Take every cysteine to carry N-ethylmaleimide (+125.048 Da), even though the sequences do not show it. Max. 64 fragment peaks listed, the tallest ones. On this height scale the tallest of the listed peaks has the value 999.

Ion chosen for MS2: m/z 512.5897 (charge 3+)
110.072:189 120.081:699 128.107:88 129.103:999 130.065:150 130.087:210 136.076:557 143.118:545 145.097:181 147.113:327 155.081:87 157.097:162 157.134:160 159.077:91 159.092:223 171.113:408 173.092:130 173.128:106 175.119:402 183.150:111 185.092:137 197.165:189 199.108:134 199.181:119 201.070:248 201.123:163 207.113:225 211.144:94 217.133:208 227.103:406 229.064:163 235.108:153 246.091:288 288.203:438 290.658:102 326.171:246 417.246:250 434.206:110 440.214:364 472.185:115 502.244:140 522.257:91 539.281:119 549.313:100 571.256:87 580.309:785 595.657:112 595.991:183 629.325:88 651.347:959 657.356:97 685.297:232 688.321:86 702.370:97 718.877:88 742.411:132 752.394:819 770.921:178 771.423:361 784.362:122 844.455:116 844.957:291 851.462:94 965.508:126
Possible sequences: {"MNPEVNVTAYELR": "99%"}
Monoisotopic mass: 1534.7450 Da | Precursor error: +1.5 ppm | Share of listed intensity explained: 40% | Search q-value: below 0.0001 | Source protein: E1 ubiquitin-activating enzyme (Uba1, Q8T0L3) | Protein positions: 674-686 | Measured neutral mass: 1534.747 Da
Ions assigned:
136.08  Imm-Y
175.12  y(1)
229.06  b(2)-NH3
246.09  b(2)
288.20  y(2)
290.66  y(4)^2
326.17  internal PEV
417.25  y(3)
440.21  internal NPEV
472.19  b(4)
539.28  internal PEVNV
571.26  b(5)
580.31  y(4)
651.35  y(5)
685.30  b(6)
752.39  y(6)
784.36  b(7)
851.46  y(7)
965.51  y(8)

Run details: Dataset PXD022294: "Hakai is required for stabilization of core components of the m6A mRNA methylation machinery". Source organism: Drosophila melanogaster. Sample details: strain: S2R+; material: cells; genotype: control knockdown (lacZ dsRNA). Digestion enzyme: trypsin. Data were collected with HCD fragmentation on Q Exactive Plus.